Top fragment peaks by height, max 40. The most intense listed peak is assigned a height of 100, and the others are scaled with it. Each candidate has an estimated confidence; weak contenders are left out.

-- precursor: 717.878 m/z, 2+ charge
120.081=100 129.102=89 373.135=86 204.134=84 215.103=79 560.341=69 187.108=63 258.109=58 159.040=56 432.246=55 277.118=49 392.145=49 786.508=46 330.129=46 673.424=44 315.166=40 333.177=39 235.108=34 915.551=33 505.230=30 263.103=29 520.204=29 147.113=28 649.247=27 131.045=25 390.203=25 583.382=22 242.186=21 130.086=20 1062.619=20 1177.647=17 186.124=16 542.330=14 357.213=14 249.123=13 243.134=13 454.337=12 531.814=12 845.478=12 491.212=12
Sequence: [Carbamyl]-DVDFELIKVEGK
ID confidence: 0.99
Modifications: carbamylation on the N-terminus | Theoretical neutral mass: 1433.7402 Da | Explained intensity: 95% | Backbone bonds with an ion: 11 of 11 | Organism: Homo sapiens | Order not fixed by the main ion series: none
Ions assigned: [(120.081, "immonium F"), (129.102, "y1-H2O"), (373.135, "b3"), (204.134, "y2"), (215.103, "internal VD"), (560.341, "y5"), (187.108, "y2-NH3"), (258.109, "b2"), (159.040, "b1"), (432.246, "y4"), (277.118, "internal FE"), (392.145, "internal DFE"), (786.508, "y7"), (673.424, "y6"), (315.166, "y3-H2O"), (333.177, "y3"), (235.108, "internal DF-CO"), (915.551, "y8"), (505.230, "internal DFEL"), (263.103, "internal DF"), (520.204, "b4"), (147.113, "y1"), (649.247, "b5"), (131.045, "a1"), (390.203, "internal FEL"), (242.186, "internal IK"), (130.086, "y1-NH3"), (1062.619, "y9"), (1177.647, "y10"), (186.124, "y2-H2O"), (542.330, "y5-H2O"), (357.213, "internal KVE"), (249.123, "internal FE-CO"), (243.134, "internal EL"), (454.337, "internal LIKV"), (531.814, "y9²⁺"), (491.212, "internal VDFE")]

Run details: Organism(s): Homo sapiens. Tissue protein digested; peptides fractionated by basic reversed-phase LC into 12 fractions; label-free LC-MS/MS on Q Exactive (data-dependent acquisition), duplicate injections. Sample conditions: material: lung tissue; clinical group: lung squamous cell carcinoma tumor; method: label-free LC-MS/MS, Q Exactive, basic reversed-phase fractionation; fraction: bRPLC fraction 11. Protein digestion was performed with trypsin. Fragmentation type: HCD.